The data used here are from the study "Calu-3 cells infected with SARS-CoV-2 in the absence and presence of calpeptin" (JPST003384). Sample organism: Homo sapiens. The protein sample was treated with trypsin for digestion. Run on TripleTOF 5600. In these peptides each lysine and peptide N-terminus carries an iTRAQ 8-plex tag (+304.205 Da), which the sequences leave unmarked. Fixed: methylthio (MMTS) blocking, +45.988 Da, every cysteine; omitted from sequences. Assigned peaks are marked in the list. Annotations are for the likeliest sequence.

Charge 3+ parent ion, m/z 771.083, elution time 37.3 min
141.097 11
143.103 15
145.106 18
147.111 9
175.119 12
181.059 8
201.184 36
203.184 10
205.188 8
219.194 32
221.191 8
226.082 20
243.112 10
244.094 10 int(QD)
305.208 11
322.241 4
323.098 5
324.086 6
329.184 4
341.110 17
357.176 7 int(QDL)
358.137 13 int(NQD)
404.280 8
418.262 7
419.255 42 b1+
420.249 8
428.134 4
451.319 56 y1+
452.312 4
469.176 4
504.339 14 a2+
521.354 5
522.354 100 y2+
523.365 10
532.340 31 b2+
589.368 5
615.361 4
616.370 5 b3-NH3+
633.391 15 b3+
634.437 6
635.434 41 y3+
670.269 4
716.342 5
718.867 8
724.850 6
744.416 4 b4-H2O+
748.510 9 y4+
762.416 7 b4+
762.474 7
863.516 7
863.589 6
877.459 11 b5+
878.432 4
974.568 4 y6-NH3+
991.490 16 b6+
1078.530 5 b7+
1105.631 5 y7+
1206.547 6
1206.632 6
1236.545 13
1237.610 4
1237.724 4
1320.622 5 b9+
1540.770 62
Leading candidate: NLTEDNSQNQDLIAK
Match probability: 0.99
Modified residues: only the fixed ones; Share of listed intensity explained: 47%; Backbone bonds with an ion: 13 of 14; Protein: Ataxin-10 (ATXN10, Q9UBB4)